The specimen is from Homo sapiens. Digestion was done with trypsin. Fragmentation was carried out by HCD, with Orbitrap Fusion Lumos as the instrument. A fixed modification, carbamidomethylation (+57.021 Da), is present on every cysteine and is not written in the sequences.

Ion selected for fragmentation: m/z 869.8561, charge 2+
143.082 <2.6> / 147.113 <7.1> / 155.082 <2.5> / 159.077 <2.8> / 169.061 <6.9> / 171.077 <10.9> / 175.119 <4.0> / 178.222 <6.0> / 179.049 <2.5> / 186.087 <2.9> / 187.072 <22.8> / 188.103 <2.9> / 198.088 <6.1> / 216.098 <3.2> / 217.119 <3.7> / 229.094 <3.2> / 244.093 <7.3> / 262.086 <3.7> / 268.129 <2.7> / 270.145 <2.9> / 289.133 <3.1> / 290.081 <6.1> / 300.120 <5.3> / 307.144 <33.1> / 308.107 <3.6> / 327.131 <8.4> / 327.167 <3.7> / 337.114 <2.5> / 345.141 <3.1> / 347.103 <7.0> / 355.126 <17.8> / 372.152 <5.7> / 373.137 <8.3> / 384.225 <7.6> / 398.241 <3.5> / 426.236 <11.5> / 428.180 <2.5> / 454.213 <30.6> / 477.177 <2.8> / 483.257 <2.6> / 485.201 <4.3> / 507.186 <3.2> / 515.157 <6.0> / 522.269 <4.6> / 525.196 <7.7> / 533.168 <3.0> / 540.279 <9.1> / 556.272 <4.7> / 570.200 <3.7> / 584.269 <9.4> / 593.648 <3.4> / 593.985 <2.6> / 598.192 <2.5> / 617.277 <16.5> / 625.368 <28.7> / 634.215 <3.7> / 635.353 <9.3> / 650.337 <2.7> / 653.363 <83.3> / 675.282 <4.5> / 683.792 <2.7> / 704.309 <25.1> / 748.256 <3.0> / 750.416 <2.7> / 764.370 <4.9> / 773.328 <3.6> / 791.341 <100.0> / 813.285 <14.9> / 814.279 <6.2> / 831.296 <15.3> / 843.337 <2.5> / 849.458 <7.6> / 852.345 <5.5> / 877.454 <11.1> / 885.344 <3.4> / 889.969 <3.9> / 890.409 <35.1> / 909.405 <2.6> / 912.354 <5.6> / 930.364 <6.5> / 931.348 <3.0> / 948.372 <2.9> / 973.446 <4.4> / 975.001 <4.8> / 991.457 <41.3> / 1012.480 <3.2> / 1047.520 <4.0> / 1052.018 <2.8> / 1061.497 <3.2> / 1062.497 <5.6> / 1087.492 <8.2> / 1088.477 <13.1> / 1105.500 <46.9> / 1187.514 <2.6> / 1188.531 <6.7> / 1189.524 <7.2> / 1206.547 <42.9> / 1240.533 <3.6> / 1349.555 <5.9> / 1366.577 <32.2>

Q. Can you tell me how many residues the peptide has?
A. Length: 15 residues.

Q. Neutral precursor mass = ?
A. With 1.00728 as the proton mass, (m/z − 1.00728) × 2 = 1737.698 Da.

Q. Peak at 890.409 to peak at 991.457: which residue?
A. Gap 101.048: threonine (T), residue mass 101.048.

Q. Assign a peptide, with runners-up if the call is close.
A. EGGECTNTVSSYFCK (prob. 99%)

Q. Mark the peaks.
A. y1 147.113 | a2 159.077 | b2-H2O 169.061 | b2 187.072 | a3 216.098 | b3 244.093 | int CT 262.086 | y2-H2O 289.133 | int EC 290.081 | y2 307.144 | int FC 308.107 | a4 345.141 | int GEC 347.103 | b4-H2O 355.126 | b4 373.137 | y3 454.213 | int CTNT 477.177 | int SSYF 485.201 | b5-H2O 515.157 | b5 533.168 | y4 617.277 | b6 634.215 | y11-NH3(2+) 675.282 | y11(2+) 683.792 | y5 704.309 | b7 748.256 | y6-H2O 773.328 | y6 791.341 | b8-H2O 831.296 | y7 890.409 | b9-H2O 930.364 | b9-NH3 931.348 | b9 948.372 | y8-H2O 973.446 | y8 991.457 | y9-H2O 1087.492 | y9-NH3 1088.477 | y9 1105.500 | y10-H2O 1188.531 | y10-NH3 1189.524 | y10 1206.547 | y11-NH3 1349.555 | y11 1366.577

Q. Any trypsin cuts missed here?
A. Zero.

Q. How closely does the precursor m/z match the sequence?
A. The calculated m/z is 869.8560, so the error is +0.1 ppm.